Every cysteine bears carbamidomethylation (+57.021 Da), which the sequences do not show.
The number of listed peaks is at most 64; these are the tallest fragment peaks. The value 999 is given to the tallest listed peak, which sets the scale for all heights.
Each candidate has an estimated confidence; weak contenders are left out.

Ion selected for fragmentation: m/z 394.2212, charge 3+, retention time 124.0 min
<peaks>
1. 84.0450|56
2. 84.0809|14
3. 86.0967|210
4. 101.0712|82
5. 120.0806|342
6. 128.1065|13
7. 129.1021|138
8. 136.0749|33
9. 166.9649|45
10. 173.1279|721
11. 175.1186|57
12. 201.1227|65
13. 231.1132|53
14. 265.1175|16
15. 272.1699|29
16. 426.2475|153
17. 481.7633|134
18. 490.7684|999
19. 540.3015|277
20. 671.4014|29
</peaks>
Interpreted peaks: immonium E-H2O at 84.0450, immonium L/I at 86.0967, immonium F at 120.0806, immonium Y at 136.0749, a_2 at 173.1279, y_1 at 175.1186, b_2 at 201.1227, y_2 at 272.1699, y_6++ at 426.2475, y_7-H2O++ at 481.7633, y_7++ at 490.7684, y_8++ at 540.3015, y_5-NH3 at 671.4014
Plausible peptides:
#1 TVEYFRIPR, probability 0.99
Chemical formula: C55H85N15O14 | Cleavages seen: 5 of 8 | Protein's organism: Pseudomonas putida | Measured neutral mass: 1179.642 Da | Order not shown by the fragments: Y4-I7

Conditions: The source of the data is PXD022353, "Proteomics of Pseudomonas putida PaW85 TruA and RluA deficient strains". Organism: Pseudomonas putida KT2440. Recorded for this sample: strain: PaW85 (KT2440 isogenic); material: whole cells; genotype: truA deletion; medium: M9 glucose + casamino acids; time: mid-log phase. The protease here was trypsin. Note that the instrument was LTQ Orbitrap XL.